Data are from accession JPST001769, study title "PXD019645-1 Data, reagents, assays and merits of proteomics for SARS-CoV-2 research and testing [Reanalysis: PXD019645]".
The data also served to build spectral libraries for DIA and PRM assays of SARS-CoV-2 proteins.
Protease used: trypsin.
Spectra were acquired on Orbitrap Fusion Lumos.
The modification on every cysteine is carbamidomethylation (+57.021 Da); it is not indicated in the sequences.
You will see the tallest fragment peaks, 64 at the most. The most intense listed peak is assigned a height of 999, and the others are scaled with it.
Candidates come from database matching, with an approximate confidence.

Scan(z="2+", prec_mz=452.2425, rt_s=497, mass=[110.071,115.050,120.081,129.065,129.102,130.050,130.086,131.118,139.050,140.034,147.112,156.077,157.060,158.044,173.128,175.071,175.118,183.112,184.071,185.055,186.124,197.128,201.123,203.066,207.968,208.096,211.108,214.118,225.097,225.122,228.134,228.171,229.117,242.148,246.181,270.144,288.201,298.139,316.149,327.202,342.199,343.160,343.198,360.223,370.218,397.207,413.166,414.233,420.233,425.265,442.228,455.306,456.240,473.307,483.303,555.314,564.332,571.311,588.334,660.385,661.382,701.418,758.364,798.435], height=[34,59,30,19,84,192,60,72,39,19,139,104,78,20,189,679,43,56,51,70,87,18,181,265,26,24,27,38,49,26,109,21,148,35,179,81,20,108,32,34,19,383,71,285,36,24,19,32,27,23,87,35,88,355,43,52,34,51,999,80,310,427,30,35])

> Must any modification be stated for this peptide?
None.

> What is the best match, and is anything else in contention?
DSLDINVK
ID confidence: 99%

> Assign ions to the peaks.
y5 588.33, a2 175.07, y6 701.42, internal DIN 343.16, y4 473.31, y3 360.22, b2 203.07, internal SL-CO 173.13, internal SL 201.12, y2 246.18, internal LD 229.12, y1 147.11, internal IN 228.13, b3-H2O 298.14, internal NV-CO 186.12, internal DINV 442.23, y1-H2O 129.10, y3-NH3 343.20, b2-H2O 185.06, y1-NH3 130.09, internal SL-H2O 183.11, y5-NH3 571.31, internal NV 214.12, internal INV 327.20, b3 316.15, y2-H2O 228.17, b4-H2O 413.17, internal LDI 342.20

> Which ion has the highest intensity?
The identity of the m/z 588.334 peak is y5: the last 5 residues (DINVK), charge 1+.

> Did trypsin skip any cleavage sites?
No site was missed.

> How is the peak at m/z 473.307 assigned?
The ion observed at m/z 473.307 is y4. It represents the last 4 residues (INVK), charge 1+.

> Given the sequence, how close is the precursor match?
The calculated m/z comes out at 452.2427, for an error of -0.5 ppm.